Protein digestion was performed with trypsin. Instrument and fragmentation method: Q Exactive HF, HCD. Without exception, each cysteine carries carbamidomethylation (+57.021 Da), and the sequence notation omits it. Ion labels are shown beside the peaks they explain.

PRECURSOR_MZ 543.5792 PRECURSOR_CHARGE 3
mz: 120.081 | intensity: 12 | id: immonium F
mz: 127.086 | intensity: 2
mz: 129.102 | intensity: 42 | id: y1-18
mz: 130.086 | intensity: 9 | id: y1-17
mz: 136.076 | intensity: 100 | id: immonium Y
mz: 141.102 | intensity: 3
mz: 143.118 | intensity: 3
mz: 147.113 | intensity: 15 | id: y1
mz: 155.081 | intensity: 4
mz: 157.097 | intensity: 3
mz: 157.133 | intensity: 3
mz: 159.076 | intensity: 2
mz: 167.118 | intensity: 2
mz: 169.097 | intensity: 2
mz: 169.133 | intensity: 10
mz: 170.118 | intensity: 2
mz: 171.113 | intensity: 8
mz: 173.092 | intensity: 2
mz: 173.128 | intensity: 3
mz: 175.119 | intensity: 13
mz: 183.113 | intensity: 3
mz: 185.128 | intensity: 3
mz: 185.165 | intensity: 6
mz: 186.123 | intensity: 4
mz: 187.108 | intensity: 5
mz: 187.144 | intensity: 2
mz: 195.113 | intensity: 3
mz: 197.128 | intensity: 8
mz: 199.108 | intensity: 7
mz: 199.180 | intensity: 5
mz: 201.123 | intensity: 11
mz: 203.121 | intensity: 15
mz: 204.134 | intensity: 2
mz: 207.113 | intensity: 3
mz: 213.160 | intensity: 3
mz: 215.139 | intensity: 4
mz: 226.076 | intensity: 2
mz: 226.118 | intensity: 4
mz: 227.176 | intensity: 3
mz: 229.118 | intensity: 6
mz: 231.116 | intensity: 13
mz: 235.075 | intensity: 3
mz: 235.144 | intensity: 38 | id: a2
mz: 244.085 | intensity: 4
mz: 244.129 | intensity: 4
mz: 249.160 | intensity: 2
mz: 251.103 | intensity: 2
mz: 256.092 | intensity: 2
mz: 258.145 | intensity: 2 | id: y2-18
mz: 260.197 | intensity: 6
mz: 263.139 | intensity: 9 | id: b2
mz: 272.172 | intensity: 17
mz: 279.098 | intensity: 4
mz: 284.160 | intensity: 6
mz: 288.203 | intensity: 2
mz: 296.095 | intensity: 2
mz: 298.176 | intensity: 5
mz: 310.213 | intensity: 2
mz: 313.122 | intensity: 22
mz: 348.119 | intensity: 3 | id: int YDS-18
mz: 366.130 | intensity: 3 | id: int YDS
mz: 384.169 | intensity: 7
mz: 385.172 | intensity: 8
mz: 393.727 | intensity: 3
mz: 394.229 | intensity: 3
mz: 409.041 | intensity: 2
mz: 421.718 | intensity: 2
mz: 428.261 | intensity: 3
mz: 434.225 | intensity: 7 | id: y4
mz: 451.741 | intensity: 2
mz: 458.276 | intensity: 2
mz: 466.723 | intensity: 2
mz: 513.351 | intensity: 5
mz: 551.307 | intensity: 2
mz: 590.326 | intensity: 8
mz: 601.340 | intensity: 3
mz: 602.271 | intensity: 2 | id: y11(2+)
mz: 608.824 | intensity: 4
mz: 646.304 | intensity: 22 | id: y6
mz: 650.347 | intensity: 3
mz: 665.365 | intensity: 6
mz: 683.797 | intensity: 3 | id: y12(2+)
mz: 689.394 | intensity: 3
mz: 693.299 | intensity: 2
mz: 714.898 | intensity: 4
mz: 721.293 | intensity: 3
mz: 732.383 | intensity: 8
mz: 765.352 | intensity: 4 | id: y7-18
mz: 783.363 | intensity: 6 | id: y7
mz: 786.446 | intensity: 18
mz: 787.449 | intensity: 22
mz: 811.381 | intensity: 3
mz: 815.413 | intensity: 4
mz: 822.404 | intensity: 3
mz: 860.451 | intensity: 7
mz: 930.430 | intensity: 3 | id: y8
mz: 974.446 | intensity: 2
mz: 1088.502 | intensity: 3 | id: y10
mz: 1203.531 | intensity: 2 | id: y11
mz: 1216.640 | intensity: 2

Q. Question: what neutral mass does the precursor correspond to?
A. The calculation (m/z − 1.00728) × 3 returns 1627.716 Da.

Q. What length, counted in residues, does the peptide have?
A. 14 residues.

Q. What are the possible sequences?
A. YVYDSAFHPDTGEK, 0.99
Another precursor seems to contribute: TPVIDADKPVSSQLR, 3+, precursor 542.63. Ions: 175.12 -> y1, 199.11 -> b2, 288.20 -> y2, 298.18 -> b3, 590.33 -> y5, 689.39 -> y6, 786.45 -> y7